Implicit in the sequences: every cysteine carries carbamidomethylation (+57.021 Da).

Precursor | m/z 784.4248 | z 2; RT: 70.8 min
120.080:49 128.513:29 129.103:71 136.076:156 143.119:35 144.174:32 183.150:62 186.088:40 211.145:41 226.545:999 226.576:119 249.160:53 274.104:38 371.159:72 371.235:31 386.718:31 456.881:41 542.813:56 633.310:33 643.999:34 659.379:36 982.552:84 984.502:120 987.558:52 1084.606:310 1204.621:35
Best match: SDAPLPSAGLGIIGSGR
Conf.: probable
Formula: C67H114N20O23 | Calculated monoisotopic mass: 1566.8366 Da | Precursor mass error: -1.0 ppm | Share of listed intensity explained: 21% | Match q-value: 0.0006 | Order not shown by the fragments: S1-A3, S7-L10, G11-R17
Explained peaks: y12 at 1084.606, b4 at 371.159, y12²⁺ at 542.813, y11 at 987.558, b3 at 274.104, y7 at 659.379

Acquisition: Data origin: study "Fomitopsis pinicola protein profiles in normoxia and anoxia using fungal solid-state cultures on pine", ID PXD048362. The analysed material came from Fomitopsis pinicola. Proteolysis was carried out with trypsin. Mass spectrometer: Orbitrap Exploris 480.